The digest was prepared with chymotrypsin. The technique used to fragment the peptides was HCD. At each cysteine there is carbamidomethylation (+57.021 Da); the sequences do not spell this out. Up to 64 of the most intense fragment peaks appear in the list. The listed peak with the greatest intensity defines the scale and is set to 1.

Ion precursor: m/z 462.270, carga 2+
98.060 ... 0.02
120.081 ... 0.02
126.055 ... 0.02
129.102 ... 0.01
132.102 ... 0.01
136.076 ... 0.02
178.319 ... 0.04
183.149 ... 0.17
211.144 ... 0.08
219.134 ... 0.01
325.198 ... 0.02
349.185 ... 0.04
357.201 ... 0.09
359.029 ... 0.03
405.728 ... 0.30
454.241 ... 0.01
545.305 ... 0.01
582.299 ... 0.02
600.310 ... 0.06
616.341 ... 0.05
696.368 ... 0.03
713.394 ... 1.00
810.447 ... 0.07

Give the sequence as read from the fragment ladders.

Taking the precursor at m/z 462.270 with its charge of 2+, we get a neutral mass of 922.525 Da.

Stepping through the y ions from the C-terminus, beginning from water plus a proton (19.018):
y1 132.102: +113.084 = L/I
y(n) 545.305: +413.203 = unidentified residues
y(n) 616.341: +71.036 = A
y(n) 713.394: +97.053 = P
y(n) 810.447: +97.053 = P
MH+ minus the last y ion: 113.09 = L/I

Combined: LPPA{413.203}L. These steps give only the mass of each gap. L is written for L/I.

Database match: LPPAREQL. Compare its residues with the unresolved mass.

413.203 = REQ (calculated 413.202)
The whole peptide comes to 922.524 Da, against 922.525 measured.

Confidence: almost certain, 99%
Assignments: 132.102 = y1; 183.149 = a2; 211.144 = b2; 325.198 = int PAR; 357.201 = y6^2; 405.728 = y7^2; 454.241 = int PARE; 545.305 = y4; 582.299 = int PAREQ; 616.341 = y5; 696.368 = y6-NH3; 713.394 = y6; 810.447 = y7